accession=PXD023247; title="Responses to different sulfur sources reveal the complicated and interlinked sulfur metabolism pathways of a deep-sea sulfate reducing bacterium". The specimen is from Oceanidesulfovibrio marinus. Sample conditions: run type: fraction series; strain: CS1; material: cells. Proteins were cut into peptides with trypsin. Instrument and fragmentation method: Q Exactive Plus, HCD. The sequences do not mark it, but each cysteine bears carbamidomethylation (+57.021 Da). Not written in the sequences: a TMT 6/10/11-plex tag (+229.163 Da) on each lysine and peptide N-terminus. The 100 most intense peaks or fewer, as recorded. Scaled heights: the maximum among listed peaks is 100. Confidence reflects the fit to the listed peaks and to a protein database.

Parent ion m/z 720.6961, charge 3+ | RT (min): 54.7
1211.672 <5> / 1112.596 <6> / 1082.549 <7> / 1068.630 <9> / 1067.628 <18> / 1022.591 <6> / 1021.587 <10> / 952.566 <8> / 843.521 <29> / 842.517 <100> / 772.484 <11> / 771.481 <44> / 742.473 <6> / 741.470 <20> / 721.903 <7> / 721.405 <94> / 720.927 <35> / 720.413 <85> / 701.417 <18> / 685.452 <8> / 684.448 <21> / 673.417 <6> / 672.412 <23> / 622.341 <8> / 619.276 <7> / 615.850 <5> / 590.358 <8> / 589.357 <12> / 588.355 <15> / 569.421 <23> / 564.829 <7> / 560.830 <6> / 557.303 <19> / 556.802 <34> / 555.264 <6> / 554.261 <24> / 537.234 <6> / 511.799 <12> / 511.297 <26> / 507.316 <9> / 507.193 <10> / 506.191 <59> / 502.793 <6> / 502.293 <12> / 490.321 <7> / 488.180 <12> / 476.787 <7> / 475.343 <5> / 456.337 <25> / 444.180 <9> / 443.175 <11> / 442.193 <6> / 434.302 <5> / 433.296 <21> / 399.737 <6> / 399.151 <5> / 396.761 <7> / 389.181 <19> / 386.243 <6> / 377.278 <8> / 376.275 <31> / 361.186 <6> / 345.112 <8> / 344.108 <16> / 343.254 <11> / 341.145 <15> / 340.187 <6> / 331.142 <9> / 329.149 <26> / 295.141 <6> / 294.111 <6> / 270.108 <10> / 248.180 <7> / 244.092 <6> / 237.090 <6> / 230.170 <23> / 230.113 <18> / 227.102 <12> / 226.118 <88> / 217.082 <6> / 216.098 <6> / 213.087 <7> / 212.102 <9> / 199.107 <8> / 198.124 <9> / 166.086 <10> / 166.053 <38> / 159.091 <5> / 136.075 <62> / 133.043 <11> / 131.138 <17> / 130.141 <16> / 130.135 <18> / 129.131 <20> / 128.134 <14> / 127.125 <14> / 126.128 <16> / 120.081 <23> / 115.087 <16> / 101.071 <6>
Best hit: LIIDGPNCVIGCLPDGAM[+15.9949] - 99%
Mods: oxidation on M18
Monoisotopic mass: 2159.0628 Da
Error: +1.7 ppm
Explained intensity: 26%
Protein: Glutamate synthase (DQK91_01375, A0A6P1ZLE9)
Taxon: Oceanidesulfovibrio marinus
Peptide ends: one end was not made by the enzyme
Residues the ladder does not order: P6-N7, I10-C12, P14-D15
Peak identities: 506.191: y5, 166.053: y1, 456.337: b2, 569.421: b3, 230.170: intact tag, 684.448: b4, 129.131: tag reporter, 741.470: b5, 130.135: tag reporter, 230.113: y3-CH4SO, 131.138: tag reporter, 130.141: tag reporter, 126.128: tag reporter, 128.134: tag reporter, 127.125: tag reporter, 488.180: y5-H2O, 133.043: imm(C(cam)), 343.254: b1, 507.193: y5 M+1, 685.452: b4 M+1, 952.566: b7, 619.276: y6, 237.090: y2, 1112.596: b8, 294.111: y3, 742.473: b5 M+1, 442.193: y5-CH4SO, 1211.672: b9